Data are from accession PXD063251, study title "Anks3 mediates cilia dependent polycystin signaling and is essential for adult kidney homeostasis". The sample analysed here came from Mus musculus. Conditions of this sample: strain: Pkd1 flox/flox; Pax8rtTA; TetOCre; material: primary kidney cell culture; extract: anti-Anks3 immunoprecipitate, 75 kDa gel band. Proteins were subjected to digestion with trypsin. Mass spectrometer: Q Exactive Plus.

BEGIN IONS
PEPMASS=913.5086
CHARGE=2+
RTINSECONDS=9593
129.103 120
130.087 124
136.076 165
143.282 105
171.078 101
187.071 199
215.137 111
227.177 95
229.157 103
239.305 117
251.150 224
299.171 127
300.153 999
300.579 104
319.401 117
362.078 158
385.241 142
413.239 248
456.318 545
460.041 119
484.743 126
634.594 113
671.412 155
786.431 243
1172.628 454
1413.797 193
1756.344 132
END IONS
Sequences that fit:
- GEILLQC[Carbamidomethyl]LLDNTPVLK (90%)
Elemental formula: C81H140N20O25S
Theoretical neutral mass: 1825.0019 Da
Precursor mass error: +0.4 ppm
Protein match: Centrosomal protein of 68 kDa (Cep68, Q8C0D9)
Identified fragments: 129.103 is y1-H2O, 130.087 is y1-NH3, 187.071 is b2, 227.177 is IL internal, 300.153 is b3, 385.241 is a4, 413.239 is b4, 456.318 is y4, 671.412 is y6, 786.431 is y7, 1172.628 is y10, 1413.797 is y12